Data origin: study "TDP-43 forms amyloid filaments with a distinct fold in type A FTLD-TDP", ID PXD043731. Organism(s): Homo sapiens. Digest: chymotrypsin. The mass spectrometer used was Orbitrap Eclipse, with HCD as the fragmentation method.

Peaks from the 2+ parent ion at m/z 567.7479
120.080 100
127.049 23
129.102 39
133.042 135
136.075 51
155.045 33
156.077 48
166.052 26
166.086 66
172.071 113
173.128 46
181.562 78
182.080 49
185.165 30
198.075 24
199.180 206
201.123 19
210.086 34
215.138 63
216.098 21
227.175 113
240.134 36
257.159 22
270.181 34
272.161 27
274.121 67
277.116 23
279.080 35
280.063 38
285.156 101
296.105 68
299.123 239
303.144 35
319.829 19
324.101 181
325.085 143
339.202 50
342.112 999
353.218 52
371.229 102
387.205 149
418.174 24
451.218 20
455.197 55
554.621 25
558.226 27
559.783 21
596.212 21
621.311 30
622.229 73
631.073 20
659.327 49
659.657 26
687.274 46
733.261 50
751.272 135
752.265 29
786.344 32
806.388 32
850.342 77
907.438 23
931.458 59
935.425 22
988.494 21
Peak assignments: y1 (156.077), y2 (303.144), y3 (418.174), y5 (622.229), y6 (751.272), y7 (850.342), b2 (172.071), b3 (285.156), y6-CH4SO (687.274), y6-H2O (733.261), y7-CH4SO (786.344), b2-NH3 (155.045), a3 (257.159), imm. F (120.080)
Ranked matches:
- GNLVEGM(ox)DFH: very strong, 99%
Molecular formula: C48H71N13O17S
Theoretical neutral mass: 1133.4812 Da
Precursor error: +0.1 ppm